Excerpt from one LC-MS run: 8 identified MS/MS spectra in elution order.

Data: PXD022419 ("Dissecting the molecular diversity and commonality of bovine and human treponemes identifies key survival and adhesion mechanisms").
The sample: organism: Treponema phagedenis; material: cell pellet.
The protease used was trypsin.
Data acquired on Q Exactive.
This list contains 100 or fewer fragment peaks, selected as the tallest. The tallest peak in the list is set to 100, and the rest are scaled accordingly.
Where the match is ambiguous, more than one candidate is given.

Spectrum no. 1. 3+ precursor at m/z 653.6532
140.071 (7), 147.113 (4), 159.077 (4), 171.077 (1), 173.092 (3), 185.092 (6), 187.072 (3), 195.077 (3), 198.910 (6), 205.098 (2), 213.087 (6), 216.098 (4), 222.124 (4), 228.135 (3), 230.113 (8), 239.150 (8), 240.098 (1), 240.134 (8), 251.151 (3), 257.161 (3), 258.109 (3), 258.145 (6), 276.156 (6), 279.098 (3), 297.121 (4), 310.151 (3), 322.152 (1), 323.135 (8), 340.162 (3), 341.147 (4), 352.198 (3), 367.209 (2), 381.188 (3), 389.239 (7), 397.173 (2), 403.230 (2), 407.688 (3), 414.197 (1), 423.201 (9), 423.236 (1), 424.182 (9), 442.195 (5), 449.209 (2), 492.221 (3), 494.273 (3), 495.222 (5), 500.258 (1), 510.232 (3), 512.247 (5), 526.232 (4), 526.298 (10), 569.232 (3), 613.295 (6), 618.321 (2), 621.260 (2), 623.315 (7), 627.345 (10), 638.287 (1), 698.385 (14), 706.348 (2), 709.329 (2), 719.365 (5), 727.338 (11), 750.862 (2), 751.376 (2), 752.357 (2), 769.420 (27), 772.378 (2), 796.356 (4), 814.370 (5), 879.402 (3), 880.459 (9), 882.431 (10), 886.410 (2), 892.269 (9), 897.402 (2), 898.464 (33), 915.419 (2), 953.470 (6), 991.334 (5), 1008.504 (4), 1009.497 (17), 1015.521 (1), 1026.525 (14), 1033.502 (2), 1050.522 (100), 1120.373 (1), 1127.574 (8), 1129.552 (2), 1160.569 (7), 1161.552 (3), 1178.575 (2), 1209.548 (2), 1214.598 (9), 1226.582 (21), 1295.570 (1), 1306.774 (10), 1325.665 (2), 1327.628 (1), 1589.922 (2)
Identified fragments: 147.113 y1, 276.156 y2, 389.239 y3, 526.298 y4, 627.345 y5, 698.385 y6, 769.420 y7, 898.464 y8, 1026.525 y9, 1127.574 y10, 1214.598 y11, 750.862 y14++, 230.113 b2, 258.145 y2-H2O, 880.459 y8-H2O, 1008.504 y9-H2O, 1009.497 y9-NH3, 706.348 y13-H2O++, 213.087 b2-NH3, 340.162 b3-H2O, 341.147 b3-NH3, 442.195 b4-NH3, 512.247 b5-H2O, 613.295 b6-H2O, 727.338 b7-H2O, 814.370 b8-H2O, 915.419 b9-H2O, 310.151 int. ATH, 352.198 int. THI, 381.188 int. AATH, 423.236 int. ATHI
Peptide: QTQTATNSTQEAATHIEK, 0.99
Likely interfering peptide: KQPAYTLSGGER, charge 2, m/z 653.84; its peaks: 257.161 b2, 618.321 y6, 719.365 y7, 882.431 y8, 953.470 y9, 1050.522 y10, 1178.575 y11

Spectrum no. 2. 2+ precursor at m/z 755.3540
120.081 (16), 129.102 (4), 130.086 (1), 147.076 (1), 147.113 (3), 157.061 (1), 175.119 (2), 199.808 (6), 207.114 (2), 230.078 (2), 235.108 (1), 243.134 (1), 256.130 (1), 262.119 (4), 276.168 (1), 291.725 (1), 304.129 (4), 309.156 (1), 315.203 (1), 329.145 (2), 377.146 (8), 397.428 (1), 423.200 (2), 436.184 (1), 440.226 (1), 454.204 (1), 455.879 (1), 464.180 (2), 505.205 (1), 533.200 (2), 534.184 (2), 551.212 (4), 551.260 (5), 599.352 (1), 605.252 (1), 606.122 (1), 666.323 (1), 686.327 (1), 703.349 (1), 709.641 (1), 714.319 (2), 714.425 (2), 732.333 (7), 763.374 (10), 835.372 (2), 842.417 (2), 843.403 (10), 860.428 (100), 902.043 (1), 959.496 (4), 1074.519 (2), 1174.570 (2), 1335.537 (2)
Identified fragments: 147.113 y1, 666.323 y5, 763.374 y6, 860.428 y7, 959.496 y8, 1074.519 y9, 436.184 b4, 551.212 b5, 129.102 y1-H2O, 130.086 y1-NH3, 843.403 y7-NH3, 157.061 b2-H2O, 304.129 b3-H2O, 533.200 b5-H2O, 534.184 b5-NH3, 147.076 a2, 207.114 int. SF-CO, 230.078 int. ND, 235.108 int. SF, 262.119 int. FN, 309.156 int. PPN, 329.145 int. NDV, 377.146 int. FND, 423.200 int. PPNN, 454.204 int. PNNQ, 464.180 int. SFND, 551.260 int. PPNNQ, 714.319 int. PPNNQY, 120.081 F immonium
Peptide: SSFNDVPPNNQYK, 0.99

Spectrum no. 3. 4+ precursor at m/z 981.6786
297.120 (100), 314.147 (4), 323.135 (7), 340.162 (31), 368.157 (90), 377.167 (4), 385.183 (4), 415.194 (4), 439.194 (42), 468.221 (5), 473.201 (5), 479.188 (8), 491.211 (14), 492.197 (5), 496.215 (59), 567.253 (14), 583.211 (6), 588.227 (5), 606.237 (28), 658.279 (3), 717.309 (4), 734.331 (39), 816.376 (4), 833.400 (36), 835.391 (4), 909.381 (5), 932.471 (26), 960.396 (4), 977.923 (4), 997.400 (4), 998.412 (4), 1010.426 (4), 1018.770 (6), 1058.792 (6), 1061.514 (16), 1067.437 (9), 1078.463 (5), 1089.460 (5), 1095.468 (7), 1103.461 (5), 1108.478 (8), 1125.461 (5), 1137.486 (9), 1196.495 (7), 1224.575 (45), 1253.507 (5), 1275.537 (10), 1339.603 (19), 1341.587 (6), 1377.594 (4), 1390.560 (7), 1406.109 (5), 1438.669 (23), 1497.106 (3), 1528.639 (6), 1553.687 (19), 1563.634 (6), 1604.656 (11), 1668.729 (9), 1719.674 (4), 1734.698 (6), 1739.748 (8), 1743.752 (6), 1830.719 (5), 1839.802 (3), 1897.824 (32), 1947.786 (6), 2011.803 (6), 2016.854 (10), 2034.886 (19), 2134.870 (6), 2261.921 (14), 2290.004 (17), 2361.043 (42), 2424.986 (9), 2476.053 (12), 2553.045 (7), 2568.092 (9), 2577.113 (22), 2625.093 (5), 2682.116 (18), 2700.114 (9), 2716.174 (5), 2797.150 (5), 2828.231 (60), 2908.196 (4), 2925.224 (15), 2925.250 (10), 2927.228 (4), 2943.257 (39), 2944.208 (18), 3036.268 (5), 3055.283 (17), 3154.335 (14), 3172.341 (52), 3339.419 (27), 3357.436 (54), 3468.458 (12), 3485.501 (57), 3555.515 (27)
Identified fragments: 377.167 y3, 491.211 y4, 606.237 y5, 734.331 y6, 833.400 y7, 932.471 y8, 1061.514 y9, 1224.575 y10, 1339.603 y11, 1438.669 y12, 1553.687 y13, 1668.729 y14, 1739.748 y15, 1897.824 y17, 2034.886 y18, 2290.004 y21, 2361.043 y22, 2476.053 y23, 2577.113 y24, 2828.231 y27, 2943.257 y28, 3172.341 y30, 3357.436 y32, 3485.501 y34, 297.120 b3, 368.157 b4, 439.194 b5, 496.215 b6, 567.253 b7, 1563.634 b17, 2700.114 b29, 473.201 y4-H2O, 588.227 y5-H2O, 717.309 y6-NH3, 816.376 y7-NH3, 1108.478 y20-NH3++, 1377.594 y26-NH3++, 1406.109 y27-NH3++, 2925.250 y28-H2O, 3154.335 y30-H2O, 3339.419 y32-H2O, 3468.458 y34-NH3, 479.188 b6-NH3, 1078.463 b12-H2O, 2682.116 b29-H2O, 340.162 a4, 468.221 a6, 314.147 int. GAGQ, 415.194 int. GQTQ
Peptide: (pyro)-QQGAAGAGQTQDGGHTDAGPTHGTADDVDYEVVKDNDDK, 0.99

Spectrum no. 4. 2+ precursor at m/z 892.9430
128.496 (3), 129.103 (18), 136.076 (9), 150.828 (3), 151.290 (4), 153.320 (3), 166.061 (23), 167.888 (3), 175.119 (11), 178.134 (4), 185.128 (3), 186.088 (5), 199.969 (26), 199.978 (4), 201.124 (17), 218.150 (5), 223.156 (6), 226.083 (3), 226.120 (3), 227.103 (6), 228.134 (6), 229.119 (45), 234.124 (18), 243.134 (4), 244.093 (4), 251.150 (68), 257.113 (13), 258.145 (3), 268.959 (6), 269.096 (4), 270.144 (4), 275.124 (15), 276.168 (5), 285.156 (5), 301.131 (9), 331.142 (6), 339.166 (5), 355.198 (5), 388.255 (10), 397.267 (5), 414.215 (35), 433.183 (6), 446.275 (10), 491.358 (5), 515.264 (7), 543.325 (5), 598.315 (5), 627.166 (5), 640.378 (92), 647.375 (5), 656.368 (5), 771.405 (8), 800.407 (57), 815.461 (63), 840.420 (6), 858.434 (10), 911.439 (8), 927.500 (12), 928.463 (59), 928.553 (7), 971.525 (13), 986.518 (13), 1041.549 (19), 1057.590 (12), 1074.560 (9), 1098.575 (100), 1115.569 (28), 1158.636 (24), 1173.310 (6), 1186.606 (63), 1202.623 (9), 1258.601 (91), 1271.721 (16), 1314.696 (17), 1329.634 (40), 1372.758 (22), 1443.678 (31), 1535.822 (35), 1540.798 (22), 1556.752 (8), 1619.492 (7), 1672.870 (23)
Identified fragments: 175.119 y1, 276.168 y2, 543.325 y5, 640.378 y6, 800.407 y7, 928.463 y8, 1041.549 y9, 1098.575 y10, 1258.601 y11, 1329.634 y12, 1443.678 y13, 1556.752 y14, 229.119 b2, 911.439 y8-NH3, 201.124 a2, 186.088 int. NA, 228.134 int. IN, 243.134 int. EI, 331.142 int. C(cam)GL
Peptide: VEINAC(cam)GLQC(cam)PGPITR, 0.99

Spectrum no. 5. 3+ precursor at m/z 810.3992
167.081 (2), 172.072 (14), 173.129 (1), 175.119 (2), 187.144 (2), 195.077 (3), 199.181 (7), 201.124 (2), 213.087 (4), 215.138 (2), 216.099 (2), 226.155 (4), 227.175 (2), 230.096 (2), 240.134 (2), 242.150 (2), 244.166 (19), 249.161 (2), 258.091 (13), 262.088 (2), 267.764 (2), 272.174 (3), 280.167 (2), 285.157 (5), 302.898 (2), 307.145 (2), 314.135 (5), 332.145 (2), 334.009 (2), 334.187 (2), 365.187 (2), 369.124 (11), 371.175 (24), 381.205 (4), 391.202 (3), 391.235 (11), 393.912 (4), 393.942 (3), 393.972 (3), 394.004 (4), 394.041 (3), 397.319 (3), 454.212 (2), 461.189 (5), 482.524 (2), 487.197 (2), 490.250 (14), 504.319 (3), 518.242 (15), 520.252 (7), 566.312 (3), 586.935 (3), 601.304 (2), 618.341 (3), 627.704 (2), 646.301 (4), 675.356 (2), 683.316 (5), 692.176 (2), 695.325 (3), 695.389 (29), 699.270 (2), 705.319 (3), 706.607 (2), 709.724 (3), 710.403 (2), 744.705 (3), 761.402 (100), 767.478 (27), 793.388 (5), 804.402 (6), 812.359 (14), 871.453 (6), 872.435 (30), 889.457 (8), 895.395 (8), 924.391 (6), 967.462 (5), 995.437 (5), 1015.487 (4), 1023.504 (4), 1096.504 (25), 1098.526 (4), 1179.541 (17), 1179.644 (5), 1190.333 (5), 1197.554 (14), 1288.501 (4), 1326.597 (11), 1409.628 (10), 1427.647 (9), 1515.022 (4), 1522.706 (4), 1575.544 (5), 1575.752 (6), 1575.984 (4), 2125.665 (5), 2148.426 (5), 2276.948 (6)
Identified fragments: 244.166 y2, 391.235 y3, 504.319 y4, 761.402 y6, 381.205 y6++, 889.457 y7, 172.072 b2, 285.157 b3, 618.341 b6, 675.356 b7, 804.402 b8, 967.462 b9, 1096.504 b10, 1197.554 b11, 1326.597 b12, 1427.647 b13, 226.155 y2-H2O, 872.435 y7-NH3, 1015.487 y17-H2O++, 601.304 b6-NH3, 1179.541 b11-H2O, 1409.628 b13-H2O, 705.319 b13-H2O++, 1522.706 b14-H2O, 187.144 int. TL-CO, 215.138 int. TL, 230.096 int. PC(cam)-CO, 242.150 int. LQ, 258.091 int. PC(cam), 314.135 int. TET-H2O, 332.145 int. TET, 334.187 int. PVH, 371.175 int. PC(cam)L, 461.189 int. ETET, 487.197 int. HGEY, 518.242 int. PC(cam)LF, 520.252 int. PVHGE, 683.316 int. PVHGEY
Peptide: GNLPVHGEYETETLQPC(cam)LFPK, 0.99

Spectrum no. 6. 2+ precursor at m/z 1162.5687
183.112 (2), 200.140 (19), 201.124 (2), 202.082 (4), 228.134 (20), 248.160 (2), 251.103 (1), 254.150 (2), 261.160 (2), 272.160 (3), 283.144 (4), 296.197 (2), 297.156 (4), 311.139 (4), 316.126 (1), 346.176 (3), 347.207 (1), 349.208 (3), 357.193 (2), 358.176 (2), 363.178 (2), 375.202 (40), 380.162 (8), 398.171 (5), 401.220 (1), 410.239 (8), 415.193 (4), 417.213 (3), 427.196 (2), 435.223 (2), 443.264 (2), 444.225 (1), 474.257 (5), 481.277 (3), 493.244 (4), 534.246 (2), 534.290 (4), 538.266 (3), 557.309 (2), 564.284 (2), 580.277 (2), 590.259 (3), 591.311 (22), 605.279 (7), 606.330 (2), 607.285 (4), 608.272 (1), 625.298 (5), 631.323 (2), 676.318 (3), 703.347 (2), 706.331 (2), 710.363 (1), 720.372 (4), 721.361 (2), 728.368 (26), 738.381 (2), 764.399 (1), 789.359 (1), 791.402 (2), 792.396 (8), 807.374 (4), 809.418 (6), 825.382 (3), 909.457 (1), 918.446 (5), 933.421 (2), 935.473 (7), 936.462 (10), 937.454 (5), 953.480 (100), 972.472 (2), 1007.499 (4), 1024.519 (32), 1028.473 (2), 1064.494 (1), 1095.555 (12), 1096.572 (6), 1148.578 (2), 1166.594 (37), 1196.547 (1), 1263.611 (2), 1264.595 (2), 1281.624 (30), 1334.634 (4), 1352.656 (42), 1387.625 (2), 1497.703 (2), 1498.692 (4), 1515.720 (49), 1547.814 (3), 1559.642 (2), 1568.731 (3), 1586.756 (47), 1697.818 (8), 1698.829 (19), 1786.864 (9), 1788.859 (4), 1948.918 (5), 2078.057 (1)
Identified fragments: 248.160 y2, 349.208 y3, 534.290 y5, 591.311 y6, 728.368 y7, 953.480 y9, 1024.519 y10, 1095.555 y11, 1166.594 y12, 1281.624 y13, 1352.656 y14, 1515.720 y15, 1586.756 y16, 1786.864 y18, 228.134 b2, 375.202 b3, 538.266 b4, 625.298 b5, 738.381 b6, 809.418 b7, 710.363 y7-H2O, 935.473 y9-H2O, 936.462 y9-NH3, 1007.499 y10-NH3, 1148.578 y12-H2O, 1263.611 y13-H2O, 1264.595 y13-NH3, 1334.634 y14-H2O, 1497.703 y15-H2O, 1498.692 y15-NH3, 357.193 b3-H2O, 358.176 b3-NH3, 607.285 b5-H2O, 608.272 b5-NH3, 720.372 b6-H2O, 721.361 b6-NH3, 791.402 b7-H2O, 792.396 b7-NH3, 200.140 a2, 347.207 a3, 183.112 int. SL-H2O, 201.124 int. SL, 251.103 int. YS, 254.150 int. SLA-H2O, 261.160 int. LF, 272.160 int. SLA, 283.144 int. FY-CO, 297.156 int. APQ, 311.139 int. FY, 363.178 int. PQH, 380.162 int. FYS-H2O, 398.171 int. FYS, 435.223 int. YSLA, 534.246 int. PQHGN, 605.279 int. PQHGNA
Peptide: NLFYSLAYADAAAPQHGNATTK, 0.99

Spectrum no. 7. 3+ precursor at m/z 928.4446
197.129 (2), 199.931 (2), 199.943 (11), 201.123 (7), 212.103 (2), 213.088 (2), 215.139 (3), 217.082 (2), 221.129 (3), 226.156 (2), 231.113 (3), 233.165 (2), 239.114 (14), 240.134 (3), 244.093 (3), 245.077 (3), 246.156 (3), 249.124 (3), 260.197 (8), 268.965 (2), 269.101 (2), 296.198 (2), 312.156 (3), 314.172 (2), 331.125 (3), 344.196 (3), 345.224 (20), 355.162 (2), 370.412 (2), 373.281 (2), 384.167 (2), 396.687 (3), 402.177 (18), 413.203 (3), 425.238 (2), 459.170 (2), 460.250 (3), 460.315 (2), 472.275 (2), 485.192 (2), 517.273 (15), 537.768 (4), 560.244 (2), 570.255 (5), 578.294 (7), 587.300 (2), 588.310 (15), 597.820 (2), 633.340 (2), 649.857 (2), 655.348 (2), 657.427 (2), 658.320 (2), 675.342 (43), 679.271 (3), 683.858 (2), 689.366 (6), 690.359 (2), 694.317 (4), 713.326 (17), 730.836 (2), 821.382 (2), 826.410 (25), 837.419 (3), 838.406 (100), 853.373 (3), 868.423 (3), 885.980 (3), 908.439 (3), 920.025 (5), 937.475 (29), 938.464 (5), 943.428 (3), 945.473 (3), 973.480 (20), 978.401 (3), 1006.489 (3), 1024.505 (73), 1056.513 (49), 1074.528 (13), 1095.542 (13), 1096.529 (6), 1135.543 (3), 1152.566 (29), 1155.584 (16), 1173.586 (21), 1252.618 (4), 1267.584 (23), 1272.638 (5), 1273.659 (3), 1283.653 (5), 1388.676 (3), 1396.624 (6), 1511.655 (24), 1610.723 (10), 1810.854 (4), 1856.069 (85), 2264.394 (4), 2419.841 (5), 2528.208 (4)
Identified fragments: 246.156 y2, 345.224 y3, 460.250 y4, 517.273 y5, 588.310 y6, 675.342 y7, 838.406 y8, 937.475 y9, 1024.505 y10, 1095.542 y11, 1152.566 y12, 1267.584 y13, 1396.624 y14, 1511.655 y15, 1610.723 y16, 1810.854 y18, 239.114 b2, 402.177 b3, 713.326 b6, 826.410 b7, 973.480 b8, 1074.528 b9, 537.768 b9++, 1173.586 b10, 587.300 b10++, 658.320 y7-NH3, 821.382 y8-NH3, 1006.489 y10-H2O, 1135.543 y12-NH3, 384.167 b3-H2O, 1056.513 b9-H2O, 1155.584 b10-H2O, 578.294 b10-H2O++, 201.123 int. TV, 213.088 int. PD, 217.082 int. DE-CO, 221.129 int. FT-CO, 231.113 int. FT-H2O, 244.093 int. DGA, 245.077 int. DE, 249.124 int. FT, 312.156 int. PDV, 314.172 int. VVD, 331.125 int. DGAS, 425.238 int. PDVL, 459.170 int. VDED
Peptide: THYPDVLFTVVDEDGASVYSAGDVAR, 0.99

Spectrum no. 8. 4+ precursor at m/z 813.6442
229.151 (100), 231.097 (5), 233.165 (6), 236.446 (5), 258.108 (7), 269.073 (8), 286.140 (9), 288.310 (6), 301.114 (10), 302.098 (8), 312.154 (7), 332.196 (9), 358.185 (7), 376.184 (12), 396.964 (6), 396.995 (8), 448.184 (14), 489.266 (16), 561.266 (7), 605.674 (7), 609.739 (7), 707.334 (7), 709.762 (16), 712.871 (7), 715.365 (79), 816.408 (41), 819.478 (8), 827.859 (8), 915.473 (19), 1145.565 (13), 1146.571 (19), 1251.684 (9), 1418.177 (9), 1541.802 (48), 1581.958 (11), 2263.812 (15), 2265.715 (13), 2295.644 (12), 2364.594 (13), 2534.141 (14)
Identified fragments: 376.184 y3, 489.266 y4, 715.365 y6, 358.185 y6++, 816.408 y7, 915.473 y8, 301.114 b3, 448.184 b4, 561.266 b5, 1145.565 b11, 286.140 int. VGE, 302.098 int. GED, 332.196 int. FIA
Peptide: NADFIAVGEDIANTAFTNELTEVTPELNDK, 0.90